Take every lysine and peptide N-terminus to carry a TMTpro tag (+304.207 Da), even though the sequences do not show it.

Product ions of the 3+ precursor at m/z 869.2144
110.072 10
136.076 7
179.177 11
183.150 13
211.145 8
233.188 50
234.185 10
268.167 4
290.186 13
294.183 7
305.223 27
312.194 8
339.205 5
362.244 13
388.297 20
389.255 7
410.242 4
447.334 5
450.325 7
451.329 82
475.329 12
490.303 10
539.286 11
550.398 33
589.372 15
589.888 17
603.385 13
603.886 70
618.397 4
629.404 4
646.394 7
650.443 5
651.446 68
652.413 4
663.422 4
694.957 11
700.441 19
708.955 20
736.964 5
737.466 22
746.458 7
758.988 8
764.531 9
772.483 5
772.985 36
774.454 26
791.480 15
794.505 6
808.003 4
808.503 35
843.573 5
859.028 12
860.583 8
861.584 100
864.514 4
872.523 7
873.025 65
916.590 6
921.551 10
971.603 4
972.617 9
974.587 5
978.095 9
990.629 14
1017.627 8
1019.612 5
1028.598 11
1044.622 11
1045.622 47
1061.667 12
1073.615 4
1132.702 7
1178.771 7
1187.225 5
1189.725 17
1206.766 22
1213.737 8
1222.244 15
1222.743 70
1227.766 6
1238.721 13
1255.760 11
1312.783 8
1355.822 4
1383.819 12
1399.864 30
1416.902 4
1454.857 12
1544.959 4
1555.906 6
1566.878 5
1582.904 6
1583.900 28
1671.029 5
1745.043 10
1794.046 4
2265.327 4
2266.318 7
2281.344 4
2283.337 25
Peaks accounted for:
451.329 y1 +K
550.398 y2 +V
651.446 y3 +T
764.531 y4 +I
861.584 y5 +P
990.629 y6 +E
1061.667 y7 +A
1132.702 y8 +A
1189.725 y9 +G
1399.864 y11 +PL
700.441 y11^2
916.590 y12^2 +K
362.244 b1 +G
475.329 b2 +L
589.372 b3 +N
646.394 b4 +G
774.454 b5 +Q
1206.766 b6 +K
603.886 b6^2
652.413 b7^2 +P
1416.902 b8 +L
708.955 b8^2
737.466 b9^2 +G
1544.959 b10 +A
772.985 b10^2
808.503 b11^2 +A
1745.043 b12 +E
873.025 b12^2
921.551 b13^2 +P
978.095 b14^2 +I
843.573 y5-H2O
972.617 y6-H2O
864.514 b12-NH3^2
1019.612 b15-H2O^2
447.334 a2
618.397 a4
746.458 a5
1178.771 a6
183.150 int PL-CO
211.145 int PL
268.167 int PLG
294.183 int PIT-H2O
312.194 int PIT
339.205 int PLGA
410.242 int PLGAA
539.286 int PLGAAE
Peptide call: GLNGQKPLGAAEPITVK [99%]
PTMs: only the fixed ones
Monoisotopic mass: 2604.5785 Da
Precursor mass error: +16.5 ppm
Intensity explained: 58%
Bonds covered: 16 of 16
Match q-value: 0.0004
Protein match: ELAV-like protein 3 (Elavl3, Q60900)
Protein positions: 185-201
Protein's organism: Mus musculus
Stretches of unproven order: none

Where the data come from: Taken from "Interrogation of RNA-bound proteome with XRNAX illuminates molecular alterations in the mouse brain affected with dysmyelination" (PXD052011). This sample is of Mus musculus origin. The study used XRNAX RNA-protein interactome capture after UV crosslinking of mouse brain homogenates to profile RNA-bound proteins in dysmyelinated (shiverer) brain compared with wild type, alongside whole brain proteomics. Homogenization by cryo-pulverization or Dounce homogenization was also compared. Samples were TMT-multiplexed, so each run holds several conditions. Conditions of this sample: material: whole brain. Digest: trypsin. Instrument: Q Exactive HF-X, HCD.